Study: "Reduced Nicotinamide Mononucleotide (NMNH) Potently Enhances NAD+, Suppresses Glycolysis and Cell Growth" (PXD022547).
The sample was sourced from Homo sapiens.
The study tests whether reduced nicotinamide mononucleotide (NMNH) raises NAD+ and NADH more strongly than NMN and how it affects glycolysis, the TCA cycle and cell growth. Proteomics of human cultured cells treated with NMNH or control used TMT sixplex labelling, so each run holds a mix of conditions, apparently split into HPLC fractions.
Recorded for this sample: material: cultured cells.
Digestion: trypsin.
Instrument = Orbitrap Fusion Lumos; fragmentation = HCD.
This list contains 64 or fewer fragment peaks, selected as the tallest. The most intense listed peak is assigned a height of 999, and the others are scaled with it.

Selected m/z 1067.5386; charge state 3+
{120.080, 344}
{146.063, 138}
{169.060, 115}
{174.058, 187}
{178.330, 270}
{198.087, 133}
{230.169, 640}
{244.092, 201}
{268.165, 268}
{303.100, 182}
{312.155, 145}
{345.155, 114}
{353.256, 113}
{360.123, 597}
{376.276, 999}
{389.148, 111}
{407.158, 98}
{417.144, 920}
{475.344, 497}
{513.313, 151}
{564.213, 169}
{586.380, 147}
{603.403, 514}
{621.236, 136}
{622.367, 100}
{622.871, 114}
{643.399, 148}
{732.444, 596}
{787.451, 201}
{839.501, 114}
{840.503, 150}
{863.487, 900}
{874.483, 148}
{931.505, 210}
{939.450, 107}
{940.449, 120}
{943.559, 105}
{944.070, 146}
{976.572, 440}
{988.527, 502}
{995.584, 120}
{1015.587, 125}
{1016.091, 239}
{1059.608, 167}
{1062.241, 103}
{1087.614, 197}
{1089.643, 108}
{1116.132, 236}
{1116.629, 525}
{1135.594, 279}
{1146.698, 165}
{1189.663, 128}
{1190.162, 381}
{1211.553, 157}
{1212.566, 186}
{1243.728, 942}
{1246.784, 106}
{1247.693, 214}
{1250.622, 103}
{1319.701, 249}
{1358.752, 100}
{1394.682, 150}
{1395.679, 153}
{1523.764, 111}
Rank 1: [Acetyl]-MEGGFGSDFGGSGSGK[TMT6plex]LDPGLIMEQVK[TMT6plex]
Certainty: 0.99
Modifications: acetylation on the N-terminus, a TMT 6/10/11-plex tag on K16 and a TMT 6/10/11-plex tag on K27; Calculated monoisotopic mass: 3199.5935 Da; Mass error: +0.1 ppm; Backbone bonds with an ion: 20 of 26; Protein match: Mitochondrial import inner membrane translocase subunit Tim13 (TIMM13, Q9Y5L4); Protein's organism: Homo sapiens; Measured neutral mass: 3199.594 Da
Labelled peaks:
Imm-F	120.080
a1	146.063
b1	174.058
tag ion	230.169
int EGG	244.092
int PGL	268.165
b2	303.100
b3	360.123
y1	376.276
a4	389.148
int FGSD	407.158
b4	417.144
y2	475.344
b5	564.213
y3-NH3	586.380
y3	603.403
b6	621.236
y9++	622.367
y9++ isotope	622.871
int GK[TMT6plex]LD	643.399
y4	732.444
y5	863.487
y13++	943.559
y6	976.572
y15++	1015.587
y15++ isotope	1016.091
y17++	1087.614
y7	1089.643
y18++	1116.132
y18++ isotope	1116.629
y19++	1189.663
y9	1243.728
y10	1358.752